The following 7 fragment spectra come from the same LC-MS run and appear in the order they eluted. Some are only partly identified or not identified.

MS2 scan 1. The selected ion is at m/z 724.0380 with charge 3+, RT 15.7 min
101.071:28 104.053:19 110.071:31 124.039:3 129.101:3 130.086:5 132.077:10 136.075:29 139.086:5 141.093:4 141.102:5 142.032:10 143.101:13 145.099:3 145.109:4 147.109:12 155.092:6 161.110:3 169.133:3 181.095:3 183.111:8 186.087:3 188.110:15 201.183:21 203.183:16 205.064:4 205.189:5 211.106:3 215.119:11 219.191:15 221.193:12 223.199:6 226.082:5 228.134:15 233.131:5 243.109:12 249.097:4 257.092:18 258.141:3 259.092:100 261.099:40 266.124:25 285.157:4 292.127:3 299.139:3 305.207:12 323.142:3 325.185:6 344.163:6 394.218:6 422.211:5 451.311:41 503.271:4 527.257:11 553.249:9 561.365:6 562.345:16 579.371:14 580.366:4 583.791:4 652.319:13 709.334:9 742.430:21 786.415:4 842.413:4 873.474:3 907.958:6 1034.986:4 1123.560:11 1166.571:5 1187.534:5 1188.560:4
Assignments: 451.311: y1; 579.371: y2; 742.430: y3; 873.474: y4; 786.415: y10^2; 907.958: y12^2; 228.134: b2; 842.413: b7; 1166.571: b10; 583.791: b10^2; 561.365: y2-H2O; 562.345: y2-NH3; 211.106: b2-NH3; 325.185: internal PVQ; 101.071: Q immonium; 104.053: M immonium; 136.075: Y immonium; 305.207: whole tag
Possible identities: {"INQNESRPVQMMYQK(+304.21)": 0.99}
PTMs: an iTRAQ 8-plex tag on K15

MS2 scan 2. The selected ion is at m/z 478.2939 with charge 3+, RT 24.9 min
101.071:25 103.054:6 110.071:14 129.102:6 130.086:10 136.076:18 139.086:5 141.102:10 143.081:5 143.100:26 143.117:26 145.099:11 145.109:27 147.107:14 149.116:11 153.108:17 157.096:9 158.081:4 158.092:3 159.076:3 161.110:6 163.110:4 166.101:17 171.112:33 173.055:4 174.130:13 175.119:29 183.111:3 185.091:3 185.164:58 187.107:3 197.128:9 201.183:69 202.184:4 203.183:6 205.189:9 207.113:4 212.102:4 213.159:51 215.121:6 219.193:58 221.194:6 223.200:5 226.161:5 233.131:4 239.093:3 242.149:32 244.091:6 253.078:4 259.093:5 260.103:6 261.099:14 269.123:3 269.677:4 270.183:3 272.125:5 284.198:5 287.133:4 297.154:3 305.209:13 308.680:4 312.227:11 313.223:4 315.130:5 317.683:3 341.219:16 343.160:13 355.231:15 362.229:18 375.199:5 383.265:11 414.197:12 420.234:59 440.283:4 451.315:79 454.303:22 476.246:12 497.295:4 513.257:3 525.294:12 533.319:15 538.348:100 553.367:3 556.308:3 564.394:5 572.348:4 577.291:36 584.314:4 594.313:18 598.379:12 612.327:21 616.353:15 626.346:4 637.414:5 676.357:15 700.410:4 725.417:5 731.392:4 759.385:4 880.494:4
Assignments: 451.315: y1; 226.161: y1^2; 538.348: y2; 269.677: y2^2; 637.414: y3; 880.494: y6; 213.159: b2; 312.227: b3; 383.265: b4; 454.303: b5; 553.367: b6; 725.417: b8; 185.164: a2; 242.149: internal VAA; 244.091: internal GDA; 272.125: internal VGD; 284.198: internal IVA; 341.219: internal VAAV; 343.160: internal AVGD; 355.231: internal IVAA; 305.209: whole tag
Possible identities: {"VIVAAVGDAVSK(+304.21)": 0.99}
PTMs: an iTRAQ 8-plex tag on K12

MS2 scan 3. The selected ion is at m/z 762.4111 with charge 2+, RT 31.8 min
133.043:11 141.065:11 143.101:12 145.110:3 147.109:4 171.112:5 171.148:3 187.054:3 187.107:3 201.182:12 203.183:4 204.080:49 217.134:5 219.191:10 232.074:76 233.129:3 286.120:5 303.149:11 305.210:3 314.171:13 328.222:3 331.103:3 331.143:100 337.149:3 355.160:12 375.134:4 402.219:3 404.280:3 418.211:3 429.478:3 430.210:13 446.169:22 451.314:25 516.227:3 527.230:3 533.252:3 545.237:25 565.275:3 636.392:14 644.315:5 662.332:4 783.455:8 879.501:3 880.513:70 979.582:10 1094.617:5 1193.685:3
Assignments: 451.314: y1; 636.392: y4; 783.455: y5; 880.513: y6; 979.582: y7; 1094.617: y8; 1193.685: y9; 232.074: b2; 331.143: b3; 430.210: b4; 545.237: b5; 644.315: b6; 527.230: b5-H2O; 133.043: a1; 204.080: a2; 303.149: a3; 402.219: a4; 171.112: internal AV; 314.171: internal VVD; 305.210: whole tag
Possible identities: {"C(+57.02)AVVDVPFGGAK(+304.21)": 0.99}
PTMs: carbamidomethylation on C1 and an iTRAQ 8-plex tag on K12

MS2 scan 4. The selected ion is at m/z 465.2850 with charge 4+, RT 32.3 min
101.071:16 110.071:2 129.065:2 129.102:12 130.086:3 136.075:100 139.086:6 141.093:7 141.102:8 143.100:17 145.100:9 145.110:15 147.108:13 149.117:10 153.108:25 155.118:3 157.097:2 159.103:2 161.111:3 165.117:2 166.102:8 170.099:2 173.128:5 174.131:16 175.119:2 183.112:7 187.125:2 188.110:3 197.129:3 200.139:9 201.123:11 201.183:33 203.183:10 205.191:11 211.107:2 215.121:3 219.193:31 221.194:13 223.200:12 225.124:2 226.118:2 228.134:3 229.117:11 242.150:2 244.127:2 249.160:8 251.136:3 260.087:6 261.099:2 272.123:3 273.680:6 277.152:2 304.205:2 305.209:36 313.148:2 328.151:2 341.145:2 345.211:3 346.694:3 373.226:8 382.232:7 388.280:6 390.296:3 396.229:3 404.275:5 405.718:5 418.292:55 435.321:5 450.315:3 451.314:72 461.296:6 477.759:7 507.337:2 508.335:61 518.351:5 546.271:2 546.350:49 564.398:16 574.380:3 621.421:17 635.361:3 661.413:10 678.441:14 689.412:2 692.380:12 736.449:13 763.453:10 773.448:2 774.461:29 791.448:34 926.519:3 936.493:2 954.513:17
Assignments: 451.314: y1; 564.398: y2; 678.441: y3; 635.361: b3; 692.380: b4; 346.694: b4^2; 791.448: b5; 396.229: b5^2; 954.513: b6; 477.759: b6^2; 661.413: y3-NH3; 936.493: b6-H2O; 763.453: a5; 926.519: a6; 260.087: internal SDG; 272.123: internal DGV; 136.075: Y immonium; 305.209: whole tag
Possible identities: {"K(+304.21)SDGVYIINLK(+304.21)": 0.75, "(+304.21)-KSDGVYIINLK(+304.21)": 0.10}
The fragments leave the site open.

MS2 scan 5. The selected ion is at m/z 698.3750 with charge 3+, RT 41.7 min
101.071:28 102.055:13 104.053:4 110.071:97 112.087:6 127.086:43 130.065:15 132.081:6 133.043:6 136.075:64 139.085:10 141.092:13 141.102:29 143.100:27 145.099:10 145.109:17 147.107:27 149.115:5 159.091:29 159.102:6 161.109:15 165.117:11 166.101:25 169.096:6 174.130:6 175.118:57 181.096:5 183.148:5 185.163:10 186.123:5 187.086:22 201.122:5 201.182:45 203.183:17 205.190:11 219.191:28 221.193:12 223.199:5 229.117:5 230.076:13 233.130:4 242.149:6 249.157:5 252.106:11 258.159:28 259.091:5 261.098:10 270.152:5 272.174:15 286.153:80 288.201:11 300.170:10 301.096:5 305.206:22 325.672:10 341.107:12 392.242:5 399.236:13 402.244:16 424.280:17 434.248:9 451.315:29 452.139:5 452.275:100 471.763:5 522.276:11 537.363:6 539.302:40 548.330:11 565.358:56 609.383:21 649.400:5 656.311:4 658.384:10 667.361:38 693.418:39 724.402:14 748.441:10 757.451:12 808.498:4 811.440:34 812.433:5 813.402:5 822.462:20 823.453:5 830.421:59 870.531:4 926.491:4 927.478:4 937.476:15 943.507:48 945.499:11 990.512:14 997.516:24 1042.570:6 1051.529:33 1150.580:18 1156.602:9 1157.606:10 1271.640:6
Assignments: 175.118: y1; 288.201: y2; 402.244: y3; 539.302: y4; 270.152: y4^2; 667.361: y5; 830.421: y6; 943.507: y7; 1042.570: y8; 1156.602: y9; 1271.640: y10; 452.275: b1; 565.358: b2; 693.418: b3; 822.462: b4; 937.476: b5; 1051.529: b6; 1150.580: b7; 522.276: y4-NH3; 325.672: y5-NH3^2; 813.402: y6-NH3; 926.491: y7-NH3; 424.280: a1; 537.363: a2; 230.076: internal N(+0.98)N; 242.149: internal LQ; 252.106: internal HN; 101.071: Q immonium; 102.055: E immonium; 110.071: H immonium; 112.087: R-NH3 immonium; 136.075: Y immonium; 1157.606: y9+i
Possible identities: {"(+304.21)-FLQEN(+0.98)NVLYQHNLR": 0.90, "(+304.21)-FLQENN(+0.98)VLYQHNLR": 0.10}
The fragments leave the site open.
PTMs: an iTRAQ 8-plex tag on the N-terminus and deamidation on N5

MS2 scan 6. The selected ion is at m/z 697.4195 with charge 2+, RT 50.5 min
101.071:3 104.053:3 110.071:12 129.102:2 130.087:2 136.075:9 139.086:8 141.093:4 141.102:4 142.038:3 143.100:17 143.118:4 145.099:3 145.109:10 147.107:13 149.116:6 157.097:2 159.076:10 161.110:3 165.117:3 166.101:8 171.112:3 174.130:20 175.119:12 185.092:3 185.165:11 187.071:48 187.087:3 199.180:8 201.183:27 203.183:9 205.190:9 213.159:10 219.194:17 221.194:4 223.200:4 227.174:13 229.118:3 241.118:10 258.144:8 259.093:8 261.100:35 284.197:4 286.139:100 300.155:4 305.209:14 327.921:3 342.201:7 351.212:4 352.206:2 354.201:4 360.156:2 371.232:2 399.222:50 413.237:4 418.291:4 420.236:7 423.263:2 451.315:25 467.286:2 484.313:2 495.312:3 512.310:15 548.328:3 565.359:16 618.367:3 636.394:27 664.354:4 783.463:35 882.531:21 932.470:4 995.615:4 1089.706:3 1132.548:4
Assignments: 451.315: y1; 565.359: y2; 636.394: y3; 783.463: y4; 882.531: y5; 995.615: y6; 187.071: b2; 286.139: b3; 399.222: b4; 512.310: b5; 548.328: y2-NH3; 159.076: a2; 258.144: a3; 484.313: a5; 143.118: internal AV-CO; 171.112: internal AV; 185.165: internal VL-CO; 199.180: internal LL-CO; 213.159: internal VL; 227.174: internal LL; 284.197: internal AVL; 305.209: whole tag
Possible identities: {"DAVLLVFANK(+304.21)": 0.99}
PTMs: an iTRAQ 8-plex tag on K10

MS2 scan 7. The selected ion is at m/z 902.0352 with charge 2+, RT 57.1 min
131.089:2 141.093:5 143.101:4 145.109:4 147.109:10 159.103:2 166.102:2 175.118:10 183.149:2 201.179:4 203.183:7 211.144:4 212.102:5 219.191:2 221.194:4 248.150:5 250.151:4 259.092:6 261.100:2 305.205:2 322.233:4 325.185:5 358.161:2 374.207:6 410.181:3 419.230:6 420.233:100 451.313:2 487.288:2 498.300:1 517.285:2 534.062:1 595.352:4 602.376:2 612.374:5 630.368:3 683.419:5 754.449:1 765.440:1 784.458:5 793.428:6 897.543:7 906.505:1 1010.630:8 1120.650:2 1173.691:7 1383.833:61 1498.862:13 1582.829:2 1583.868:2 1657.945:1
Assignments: 175.118: y1; 612.374: y5; 683.419: y6; 784.458: y7; 897.543: y8; 1010.630: y9; 1173.691: y10; 1383.833: y12; 420.233: b1; 517.285: b2; 630.368: b3; 793.428: b4; 906.505: b5; 1120.650: b7; 498.300: y4-NH3; 595.352: y5-NH3; 1498.862: b11-NH3; 602.376: a3; 765.440: a4; 183.149: internal PL-CO; 211.144: internal PL; 212.102: internal PN; 325.185: internal PNL; 374.207: internal PLY; 487.288: internal PLYI
Possible identities: {"(+304.21)-DPLYILTAPNLLR": 0.99}
PTMs: an iTRAQ 8-plex tag on the N-terminus
Termini: one end was not made by the enzyme

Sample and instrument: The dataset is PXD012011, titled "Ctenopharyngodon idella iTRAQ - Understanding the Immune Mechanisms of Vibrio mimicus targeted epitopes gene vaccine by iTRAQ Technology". Sample origin: Ctenopharyngodon idella. Grass carp were immunised with a targeted-epitope gene vaccine against Vibrio mimicus and the host proteome was compared with a control using iTRAQ labelling. The samples were the same as those used for RNA sequencing. Digest: trypsin. Data acquired on Q Exactive.